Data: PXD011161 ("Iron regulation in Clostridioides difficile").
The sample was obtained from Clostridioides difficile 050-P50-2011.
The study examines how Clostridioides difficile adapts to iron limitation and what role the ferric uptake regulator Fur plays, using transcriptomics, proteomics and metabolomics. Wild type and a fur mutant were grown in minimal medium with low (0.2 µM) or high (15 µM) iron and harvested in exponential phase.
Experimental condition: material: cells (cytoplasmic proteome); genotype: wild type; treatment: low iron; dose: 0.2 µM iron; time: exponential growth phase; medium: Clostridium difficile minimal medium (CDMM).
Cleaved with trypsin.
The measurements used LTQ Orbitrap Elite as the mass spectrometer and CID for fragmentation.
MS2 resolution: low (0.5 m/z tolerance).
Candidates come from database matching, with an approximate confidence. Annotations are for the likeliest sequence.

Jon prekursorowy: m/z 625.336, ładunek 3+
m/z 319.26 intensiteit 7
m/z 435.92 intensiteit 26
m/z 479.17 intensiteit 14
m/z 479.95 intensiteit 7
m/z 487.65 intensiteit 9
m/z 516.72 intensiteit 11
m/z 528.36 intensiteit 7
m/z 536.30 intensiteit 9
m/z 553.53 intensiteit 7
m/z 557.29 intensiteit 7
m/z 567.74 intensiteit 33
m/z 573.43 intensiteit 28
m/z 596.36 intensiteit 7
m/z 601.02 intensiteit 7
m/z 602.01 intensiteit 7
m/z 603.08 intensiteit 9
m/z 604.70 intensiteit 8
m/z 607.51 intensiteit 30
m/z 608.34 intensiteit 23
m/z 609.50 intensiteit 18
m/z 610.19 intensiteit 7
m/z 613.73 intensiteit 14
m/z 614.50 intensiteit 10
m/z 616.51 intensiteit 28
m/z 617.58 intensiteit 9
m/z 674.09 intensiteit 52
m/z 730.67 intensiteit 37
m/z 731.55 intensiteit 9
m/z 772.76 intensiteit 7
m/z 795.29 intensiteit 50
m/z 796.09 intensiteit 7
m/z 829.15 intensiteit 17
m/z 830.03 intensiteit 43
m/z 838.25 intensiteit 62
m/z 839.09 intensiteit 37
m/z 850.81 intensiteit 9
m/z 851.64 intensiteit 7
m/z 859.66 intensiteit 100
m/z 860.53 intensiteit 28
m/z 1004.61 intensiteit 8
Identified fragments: y(5) at 557.29; y(8)^2+ +GQK at 435.92; y(9)^2+ +S at 479.17; y(10)^2+ +I at 536.30; y(12)^2+ +EM(+15.99) at 674.09; y(13)^2+ +L at 730.67; y(13)^3+ at 487.65; y(14)^2+ +E at 795.29; y(15)^2+ +E at 859.66; y(15)^3+ at 573.43; b(5) at 528.36; b(9) at 1004.61
Putative IDs:
1. GVEELEM(+15.99)ISGQKPVITK, probability 99%
PTMs: oxidation on M7 | Chemical formula: C81H140N20O28S | Intensity explained: 43% | Bond coverage: 8 of 16 | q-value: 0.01 | Protein's organism: Clostridioides difficile | Observed mass: 1872.986 Da | Order taken from the database: G1-V2, E6-M7, G10-K12, P13-K17